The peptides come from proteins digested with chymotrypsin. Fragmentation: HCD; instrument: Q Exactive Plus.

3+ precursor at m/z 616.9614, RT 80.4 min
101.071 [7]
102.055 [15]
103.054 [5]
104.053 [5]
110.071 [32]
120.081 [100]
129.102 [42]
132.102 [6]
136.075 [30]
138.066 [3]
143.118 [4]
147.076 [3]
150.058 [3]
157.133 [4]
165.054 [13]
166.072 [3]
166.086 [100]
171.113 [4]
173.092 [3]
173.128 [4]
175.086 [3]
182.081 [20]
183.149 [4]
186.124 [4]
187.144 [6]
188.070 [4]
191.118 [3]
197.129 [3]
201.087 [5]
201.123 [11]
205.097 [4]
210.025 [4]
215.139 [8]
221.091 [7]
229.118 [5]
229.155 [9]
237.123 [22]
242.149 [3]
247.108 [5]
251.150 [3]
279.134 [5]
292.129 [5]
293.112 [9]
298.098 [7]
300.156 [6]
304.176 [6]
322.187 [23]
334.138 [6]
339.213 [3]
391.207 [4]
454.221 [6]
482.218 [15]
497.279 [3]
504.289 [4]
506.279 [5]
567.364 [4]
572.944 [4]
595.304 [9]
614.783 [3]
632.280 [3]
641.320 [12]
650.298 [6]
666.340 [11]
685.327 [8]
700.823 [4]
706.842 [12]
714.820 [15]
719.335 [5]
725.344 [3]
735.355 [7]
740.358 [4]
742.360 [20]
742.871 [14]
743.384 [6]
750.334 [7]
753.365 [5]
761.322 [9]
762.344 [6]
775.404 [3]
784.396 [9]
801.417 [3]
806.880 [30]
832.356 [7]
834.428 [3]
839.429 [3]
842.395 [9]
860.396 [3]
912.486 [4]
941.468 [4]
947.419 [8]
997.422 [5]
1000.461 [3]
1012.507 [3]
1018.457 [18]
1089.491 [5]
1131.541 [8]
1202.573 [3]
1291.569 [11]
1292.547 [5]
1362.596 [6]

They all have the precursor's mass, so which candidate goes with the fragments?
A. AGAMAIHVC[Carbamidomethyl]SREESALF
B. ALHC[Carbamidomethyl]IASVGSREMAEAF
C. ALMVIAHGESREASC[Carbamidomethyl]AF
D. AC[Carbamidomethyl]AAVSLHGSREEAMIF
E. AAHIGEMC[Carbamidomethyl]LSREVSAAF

B

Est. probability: 99%
What each peak is:
| m/z | ion |
|---|---|
| 166.086 | y1 |
| 120.081 | imm F |
| 110.071 | imm H |
| 806.880 | b15^2 |
| 322.187 | b3 |
| 237.123 | y2 |
| 742.360 | b14^2 |
| 482.218 | b4 |
| 102.055 | imm E |
| 641.320 | b12^2 |
| 706.842 | b13^2 |
| 666.340 | b6 |
| 595.304 | b5 |
| 842.395 | b16^2 |
| 298.098 | HC[Carbamidomethyl] internal |
| 735.355 | b7-18 |
| 304.176 | b3-18 |
| 454.221 | a4 |
| 201.087 | AE internal |
| 753.365 | b7 |
| 104.053 | imm M |
| 157.133 | a2 |
| 834.428 | b8-18 |
| 251.150 | LH internal |
| 173.092 | AE-28 internal |